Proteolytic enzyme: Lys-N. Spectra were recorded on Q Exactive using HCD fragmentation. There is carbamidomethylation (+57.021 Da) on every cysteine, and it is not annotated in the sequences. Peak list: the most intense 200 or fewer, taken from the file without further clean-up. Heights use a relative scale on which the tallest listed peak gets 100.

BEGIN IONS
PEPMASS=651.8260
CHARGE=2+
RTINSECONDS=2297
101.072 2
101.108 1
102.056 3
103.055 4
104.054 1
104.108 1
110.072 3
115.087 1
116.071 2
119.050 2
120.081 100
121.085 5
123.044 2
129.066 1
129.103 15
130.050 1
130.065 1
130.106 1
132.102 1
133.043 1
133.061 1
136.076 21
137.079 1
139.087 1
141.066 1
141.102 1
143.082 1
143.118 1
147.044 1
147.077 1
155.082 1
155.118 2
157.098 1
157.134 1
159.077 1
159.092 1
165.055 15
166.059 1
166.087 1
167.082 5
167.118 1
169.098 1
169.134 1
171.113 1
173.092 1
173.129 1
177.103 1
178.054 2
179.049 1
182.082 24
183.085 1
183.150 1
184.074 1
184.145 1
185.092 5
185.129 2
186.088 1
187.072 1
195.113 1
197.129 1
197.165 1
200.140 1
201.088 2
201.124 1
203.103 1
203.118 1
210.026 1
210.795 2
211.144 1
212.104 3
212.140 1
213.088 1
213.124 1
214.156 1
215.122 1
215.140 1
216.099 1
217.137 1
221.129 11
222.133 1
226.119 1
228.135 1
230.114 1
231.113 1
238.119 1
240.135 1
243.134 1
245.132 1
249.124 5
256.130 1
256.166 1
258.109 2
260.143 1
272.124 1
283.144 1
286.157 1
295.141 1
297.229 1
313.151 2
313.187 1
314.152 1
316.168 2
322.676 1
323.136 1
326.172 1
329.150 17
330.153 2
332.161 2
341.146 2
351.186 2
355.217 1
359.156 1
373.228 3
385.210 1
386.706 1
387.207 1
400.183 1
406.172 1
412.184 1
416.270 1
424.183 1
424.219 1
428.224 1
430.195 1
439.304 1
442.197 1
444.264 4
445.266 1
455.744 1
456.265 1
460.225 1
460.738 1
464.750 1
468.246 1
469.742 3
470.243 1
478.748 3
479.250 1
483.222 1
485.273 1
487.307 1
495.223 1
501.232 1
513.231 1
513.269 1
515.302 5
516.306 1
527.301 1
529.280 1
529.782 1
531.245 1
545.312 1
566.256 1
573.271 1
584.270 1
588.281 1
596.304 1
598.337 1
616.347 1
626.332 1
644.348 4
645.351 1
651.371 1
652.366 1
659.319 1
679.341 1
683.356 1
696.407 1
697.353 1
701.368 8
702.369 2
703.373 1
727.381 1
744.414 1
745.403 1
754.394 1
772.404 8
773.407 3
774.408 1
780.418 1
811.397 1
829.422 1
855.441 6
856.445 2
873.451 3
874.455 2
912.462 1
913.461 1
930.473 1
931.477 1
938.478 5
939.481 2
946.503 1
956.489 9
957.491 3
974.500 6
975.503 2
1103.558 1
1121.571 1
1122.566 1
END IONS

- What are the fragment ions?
  182.082 = y1 +Y; 329.150 = y2 +F; 430.195 = y3 +T; 531.245 = y4 +T; 260.143 = b2 +KM; 373.228 = b3 +L; 444.264 = b4 +A; 515.302 = b5 +A; 644.348 = b6 +E; 322.676 = b6^2; 701.368 = b7 +G; 351.186 = b7^2; 772.404 = b8 +A; 386.706 = b8^2; 873.451 = b9 +T; 974.500 = b10 +T; 1121.571 = b11 +F; 412.184 = y3-H2O; 513.231 = y4-H2O; 584.270 = y5-H2O; 355.217 = b3-H2O; 626.332 = b6-H2O; 683.356 = b7-H2O; 754.394 = b8-H2O; 855.441 = b9-H2O; 428.224 = b9-H2O^2; 956.489 = b10-H2O; 478.748 = b10-H2O^2; 1103.558 = b11-H2O; 101.108 = a1; 416.270 = a4; 487.307 = a5; 616.347 = a6; 744.414 = a8; 946.503 = a10; 101.072 = int. GA-CO; 115.087 = int. AA-CO; 129.066 = int. GA; 143.082 = int. AA; 155.082 = int. AT-H2O; 157.134 = int. LA-CO; 159.077 = int. EG-CO; 173.092 = int. AT; 185.092 = int. TT-H2O; 185.129 = int. LA; 187.072 = int. EG; 201.088 = int. AE; 203.103 = int. TT; 212.104 = int. GAT-H2O; 217.137 = int. ML-CO; 221.129 = int. TF-CO; 230.114 = int. GAT; 231.113 = int. TF-H2O; 245.132 = int. ML; 249.124 = int. TF; 256.166 = int. LAA; 258.109 = int. AEG; 272.124 = int. AAE; 316.168 = int. MLA; 359.156 = int. EGAT; 385.210 = int. LAAE; 387.207 = int. MLAA; 102.056 = immonium E; 104.054 = immonium M; 120.081 = immonium F; 136.076 = immonium Y; 121.085 = immonium F+i; 137.079 = immonium Y+i; 183.085 = y1+i; 222.133 = int. TF-CO+i; 330.153 = y2+i; 445.266 = b4+i; 479.250 = b10-H2O^2+i; 516.306 = b5+i; 645.351 = b6+i; 702.369 = b7+i; 703.373 = b7+2i; 773.407 = b8+i; 774.408 = b8+2i; 856.445 = b9-H2O+i; 874.455 = b9+i; 957.491 = b10-H2O+i; 975.503 = b10+i; 1122.566 = b11+i

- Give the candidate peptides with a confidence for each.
  1) KMLAAEGATTFY (secure, 99%)

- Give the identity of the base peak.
  m/z 120.081 is due to immonium F, that is, the immonium ion of phenylalanine.